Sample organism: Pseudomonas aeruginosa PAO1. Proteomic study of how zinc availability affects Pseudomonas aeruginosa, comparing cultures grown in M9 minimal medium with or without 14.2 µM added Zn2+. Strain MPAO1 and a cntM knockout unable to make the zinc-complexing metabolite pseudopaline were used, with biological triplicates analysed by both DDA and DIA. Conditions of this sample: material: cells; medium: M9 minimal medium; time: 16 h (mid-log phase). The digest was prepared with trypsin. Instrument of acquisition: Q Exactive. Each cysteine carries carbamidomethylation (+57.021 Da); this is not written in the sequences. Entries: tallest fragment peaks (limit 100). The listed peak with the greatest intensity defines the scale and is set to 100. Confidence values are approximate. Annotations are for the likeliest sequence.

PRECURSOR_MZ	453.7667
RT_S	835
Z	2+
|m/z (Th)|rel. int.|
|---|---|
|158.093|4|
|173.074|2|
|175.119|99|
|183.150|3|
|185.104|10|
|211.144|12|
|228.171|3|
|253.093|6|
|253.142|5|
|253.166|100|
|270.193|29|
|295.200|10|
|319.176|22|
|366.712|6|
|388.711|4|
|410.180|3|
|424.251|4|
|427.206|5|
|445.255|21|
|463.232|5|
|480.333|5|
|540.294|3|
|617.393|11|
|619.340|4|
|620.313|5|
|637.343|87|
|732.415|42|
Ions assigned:
  175.119 y1 +R
  427.206 y3 +HD
  540.294 y4 +L
  637.343 y5 +P
  319.176 y5++
  270.193 b2 +LR
  480.333 b4 +PL
  617.393 b5 +H
  732.415 b6 +D
  366.712 b6++
  158.093 y1-NH3
  410.180 y3-NH3
  619.340 y5-H2O
  620.313 y5-NH3
  388.711 y6-NH3++
  253.166 b2-NH3
  445.255 p-NH3++
  183.150 internal PL-CO
  211.144 internal PL
  253.093 internal HD
  463.232 internal PLHD
ID: LRPLHDR (secure)
PTMs: none
Formula: C39H67N15O10
Theoretical neutral mass: 905.5195 Da
Backbone bonds with an ion: 5 of 6
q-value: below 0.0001
From protein: Co-chaperonin GroES (groES, P30720)
Residues: 3-9
Species: Pseudomonas aeruginosa
Neutral mass: 905.519 Da
Residues whose order the peaks leave open: L1-R2